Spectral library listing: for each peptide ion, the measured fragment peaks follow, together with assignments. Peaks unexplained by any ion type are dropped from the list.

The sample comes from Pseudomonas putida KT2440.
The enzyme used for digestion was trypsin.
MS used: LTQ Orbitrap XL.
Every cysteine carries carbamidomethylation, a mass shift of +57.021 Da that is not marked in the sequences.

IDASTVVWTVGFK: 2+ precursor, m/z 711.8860
120.08 37 imm. F
129.10 19 y(1)-H2O
201.12 37 a(2)
229.12 100 b(2)
300.15 30 b(3)
351.20 25 y(3)
551.32 17 y(5)
737.40 43 y(6)
836.46 65 y(7)
935.54 24 y(8)
1036.57 18 y(9)
1123.61 21 y(10)
1194.66 11 y(11)
1309.68 11 y(12)
How sure: 99%

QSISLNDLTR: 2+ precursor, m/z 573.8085
84.04 9 imm. Q-NH3
86.10 100 imm. L/I
101.07 8 a(1)
175.12 49 y(1)
198.09 28 b(2)-H2O
216.10 9 b(2)
389.25 12 y(3)
564.80 77 prec-H2O 2+
618.32 43 y(5)
731.40 21 y(6)
818.43 61 y(7)
931.52 18 y(8)
How sure: 99%

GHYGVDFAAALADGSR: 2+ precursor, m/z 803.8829
167.09 13 a(2)
195.09 100 b(2)
319.17 31 y(3)
358.15 29 b(3)
415.17 7 b(4)
514.24 7 b(5)
689.36 3 y(7)
760.40 12 y(8)
831.43 7 y(9)
978.49 18 y(10)
1093.52 30 y(11)
1249.61 38 y(13)
1412.68 46 y(14)
How sure: 99%

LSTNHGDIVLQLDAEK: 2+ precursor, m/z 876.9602
129.10 28 y(1)-H2O
147.11 12 y(1)
347.19 70 y(3)
462.22 26 y(4)
575.30 43 y(5)
669.36 32 y(12) 2+
816.44 12 y(7)
867.96 27 prec-H2O 2+
868.44 100 prec-NH3 2+
937.48 49 b(9)
1050.56 23 b(10)
1200.63 78 y(11)
How sure: 99%